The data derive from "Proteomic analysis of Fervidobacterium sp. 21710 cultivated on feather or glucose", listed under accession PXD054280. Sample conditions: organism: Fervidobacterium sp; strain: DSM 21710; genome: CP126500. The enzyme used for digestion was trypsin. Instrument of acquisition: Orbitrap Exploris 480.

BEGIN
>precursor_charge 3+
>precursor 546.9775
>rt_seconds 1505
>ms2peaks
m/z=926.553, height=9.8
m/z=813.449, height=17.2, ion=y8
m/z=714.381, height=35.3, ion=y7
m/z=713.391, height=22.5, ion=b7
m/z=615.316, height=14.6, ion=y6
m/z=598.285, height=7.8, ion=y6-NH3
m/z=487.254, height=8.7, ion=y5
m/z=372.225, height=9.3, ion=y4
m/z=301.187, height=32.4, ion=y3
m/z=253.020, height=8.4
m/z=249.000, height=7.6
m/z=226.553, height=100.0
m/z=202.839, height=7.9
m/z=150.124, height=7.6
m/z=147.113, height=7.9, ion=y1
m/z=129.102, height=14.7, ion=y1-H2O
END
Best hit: IAKGNTQIVVQDAPGK
Reliability: 0.99
Modified residues: none
Theoretical neutral mass: 1637.9101 Da
Bond coverage: 8 of 15
Observed mass: 1637.911 Da
Specificity: one end was not made by the enzyme